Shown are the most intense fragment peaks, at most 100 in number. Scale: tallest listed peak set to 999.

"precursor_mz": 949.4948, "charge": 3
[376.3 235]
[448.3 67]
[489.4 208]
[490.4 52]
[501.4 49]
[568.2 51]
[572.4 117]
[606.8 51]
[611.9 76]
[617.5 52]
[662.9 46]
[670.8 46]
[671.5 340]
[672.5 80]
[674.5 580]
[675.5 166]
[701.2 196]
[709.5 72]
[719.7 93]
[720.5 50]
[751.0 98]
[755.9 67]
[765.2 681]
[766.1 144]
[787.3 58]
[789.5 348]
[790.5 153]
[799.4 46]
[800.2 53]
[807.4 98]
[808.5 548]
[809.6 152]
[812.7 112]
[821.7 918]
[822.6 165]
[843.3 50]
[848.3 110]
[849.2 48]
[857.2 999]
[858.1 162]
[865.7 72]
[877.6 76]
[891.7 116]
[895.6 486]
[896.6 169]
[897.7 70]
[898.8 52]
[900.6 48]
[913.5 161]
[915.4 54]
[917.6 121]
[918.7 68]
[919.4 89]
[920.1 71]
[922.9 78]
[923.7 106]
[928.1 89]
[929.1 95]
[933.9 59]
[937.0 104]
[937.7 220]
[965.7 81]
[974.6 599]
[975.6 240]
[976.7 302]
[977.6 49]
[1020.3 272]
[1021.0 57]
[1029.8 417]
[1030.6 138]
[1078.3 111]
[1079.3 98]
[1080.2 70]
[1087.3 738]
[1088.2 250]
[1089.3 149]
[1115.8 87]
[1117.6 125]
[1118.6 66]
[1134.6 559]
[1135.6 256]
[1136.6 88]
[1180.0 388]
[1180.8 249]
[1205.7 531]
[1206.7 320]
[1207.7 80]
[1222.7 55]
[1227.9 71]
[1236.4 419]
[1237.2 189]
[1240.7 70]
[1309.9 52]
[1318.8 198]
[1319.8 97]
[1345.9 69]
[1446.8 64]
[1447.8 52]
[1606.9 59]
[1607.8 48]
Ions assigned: 857.2: b14++; 821.7: b13++; 1087.3: b18++; 765.2: b12++; 974.6: y7; 674.5: y4; 1134.6: y8; 808.5: b6; 1205.7: y9; 895.6: b7; 1236.4: b21++; 1029.8: b17++; 1180.0: b20++; 789.5: y5; 671.5: b5; 1206.7: y9 iso1; 976.7: y15++; 1020.3: y16++; 1135.6: y8 iso1; 975.6: y7 iso1; 376.3: y1; 489.4: y2; 1318.8: y10; 701.2: b11++; 896.6: b7 iso1; 675.5: y4 iso1; 809.6: b6 iso1; 1117.6: y8-NH3; 917.6: y6; 572.4: b4; 812.7: b13-H2O++; 1078.3: b18-H2O++; 937.0: b15++; 1319.8: y10 iso1; 928.1: y14++ or b15-H2O++; 1115.8: b19++; 965.7: b16++; 672.5: b5 iso1; 1240.7: b10; 918.7: y6 iso1; 1118.6: y8-NH3 iso1; 1446.8: y11; 1606.9: y12; 1222.7: b10-H2O; 617.5: y3; 1447.8: y11 iso1; 490.4: y2 iso1; 501.4: b3; 900.6: y6-NH3; 1607.8: y12 iso1
Best candidate: [+229.1629]-ALSAVHSPTFC[+57.0215]QLAC[+57.0215]GQDGQLK[+229.1629] [99%]
Modified residues: a TMT 6/10/11-plex tag on the N-terminus, carbamidomethylation on C11, carbamidomethylation on C15 and a TMT 6/10/11-plex tag on K22
Molecular formula: C117[13C]8H202N32[15N]2O37S2
Theoretical neutral mass: 2845.4621 Da
Error: +0.2 ppm
Share of listed intensity explained: 73%
Cleavages seen: 17 of 21
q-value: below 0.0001
From protein: Ribonucleoprotein PTB-binding 1 (RAVER1, Q8IY67)
Residues: 241-262
Organism: Homo sapiens
Measured neutral mass: 2845.463 Da

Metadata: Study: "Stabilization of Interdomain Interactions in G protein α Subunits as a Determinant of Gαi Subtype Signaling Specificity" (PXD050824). The sample derives from Homo sapiens. Protease used: trypsin. Instrument = Orbitrap Fusion; fragmentation = CID. Fragment tolerance: 0.5 m/z.